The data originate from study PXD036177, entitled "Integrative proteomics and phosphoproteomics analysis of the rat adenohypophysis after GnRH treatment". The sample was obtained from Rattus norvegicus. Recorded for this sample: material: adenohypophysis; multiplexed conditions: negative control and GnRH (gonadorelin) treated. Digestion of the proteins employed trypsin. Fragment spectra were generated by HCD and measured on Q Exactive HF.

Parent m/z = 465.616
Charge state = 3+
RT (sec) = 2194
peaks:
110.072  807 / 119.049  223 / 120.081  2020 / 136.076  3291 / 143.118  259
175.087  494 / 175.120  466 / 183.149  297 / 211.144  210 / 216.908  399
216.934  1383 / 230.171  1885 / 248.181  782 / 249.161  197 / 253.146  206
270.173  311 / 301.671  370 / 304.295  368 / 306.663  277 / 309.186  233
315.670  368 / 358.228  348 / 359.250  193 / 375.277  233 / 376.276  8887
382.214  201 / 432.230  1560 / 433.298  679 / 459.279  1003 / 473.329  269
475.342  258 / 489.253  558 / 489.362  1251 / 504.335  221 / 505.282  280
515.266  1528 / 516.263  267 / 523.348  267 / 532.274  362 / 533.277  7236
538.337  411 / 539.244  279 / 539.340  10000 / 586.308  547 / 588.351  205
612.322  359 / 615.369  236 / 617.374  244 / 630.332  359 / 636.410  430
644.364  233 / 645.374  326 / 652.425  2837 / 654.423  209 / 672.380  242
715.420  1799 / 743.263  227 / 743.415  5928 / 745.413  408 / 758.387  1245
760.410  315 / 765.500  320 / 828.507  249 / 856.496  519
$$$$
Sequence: [TMT6plex]-SDTPLIYK[TMT6plex]
Reliability: 99%
Modifications: a TMT 6/10/11-plex tag on the N-terminus and a TMT 6/10/11-plex tag on K8 | Formula: C59[13C]8H109N11[15N]2O18 | Matched intensity: 70% | Backbone bonds with an ion: 6 of 7 | Species: Rattus norvegicus | Measured neutral mass: 1393.826 Da
Peak identities: 136.076 (Imm-Y), 183.149 (internal PL-28), 211.144 (internal PL), 230.171 (tag ion), 270.173 (y2^2), 359.250 (y1-17), 376.276 (y1), 432.230 (b2), 505.282 (a3), 515.266 (b3-18), 533.277 (b3), 539.340 (y2), 612.322 (b4-18), 630.332 (b4), 652.425 (y3), 715.420 (a5), 743.415 (b5), 828.507 (a6), 856.496 (b6)